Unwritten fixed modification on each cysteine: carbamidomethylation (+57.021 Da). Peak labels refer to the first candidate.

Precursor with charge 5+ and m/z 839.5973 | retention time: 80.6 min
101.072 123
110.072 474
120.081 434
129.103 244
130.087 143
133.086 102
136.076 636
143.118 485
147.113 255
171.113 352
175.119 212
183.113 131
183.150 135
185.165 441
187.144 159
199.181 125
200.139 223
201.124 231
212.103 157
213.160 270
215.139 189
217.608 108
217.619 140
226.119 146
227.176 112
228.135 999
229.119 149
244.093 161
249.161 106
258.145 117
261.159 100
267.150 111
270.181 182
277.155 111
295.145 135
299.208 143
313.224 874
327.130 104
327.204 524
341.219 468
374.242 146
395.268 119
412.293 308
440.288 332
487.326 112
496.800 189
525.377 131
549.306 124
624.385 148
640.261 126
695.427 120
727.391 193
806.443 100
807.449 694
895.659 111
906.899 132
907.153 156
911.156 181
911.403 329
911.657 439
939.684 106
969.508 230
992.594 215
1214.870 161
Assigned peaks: 147.113 = y1 +K | 374.242 = y3 +VQ | 487.326 = y4 +L | 624.385 = y5 +H | 695.427 = y6 +A | 992.594 = y9 +PSI | 496.800 = y9^2 | 171.113 = b2 +LG | 228.135 = b3 +G | 341.219 = b4 +I | 440.288 = b5 +V | 129.103 = y1-H2O | 130.087 = y1-NH3 | 258.145 = y2-NH3 | 143.118 = a2 | 200.139 = a3 | 313.224 = a4 | 412.293 = a5 | 270.181 = internal-GIV | 327.130 = internal-PND | 327.204 = internal-GGIV | 101.072 = imm. Q | 110.072 = imm. H | 136.076 = imm. Y
Best hit: LGGIVLPNDGQCHLENNM(ox)YTMSHYYDYPSIAHLVQK
Probability correct: 45%
Other possibilities: LGGIVLPNDGQCHLENNMYTM(ox)SHYYDYPSIAHLVQK [45%]
From protein: Integrin beta-1 (ITGB1, P05556) | Location: 290-325 | Taxon: Homo sapiens | Neutral mass: 4192.950 Da

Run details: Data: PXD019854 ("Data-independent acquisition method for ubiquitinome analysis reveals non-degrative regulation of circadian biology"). The sample under study is from Homo sapiens. The sample: strain: U2OS; material: cells; treatment: MG132 (proteasome inhibitor); dose: 10 µM; time: 4 h; medium: DMEM with 10% fetal bovine serum; extract: diGly (K-ε-GG) antibody enrichment; fraction: pool P1. Digestion was done with trypsin. Spectra were recorded on Q Exactive using HCD fragmentation.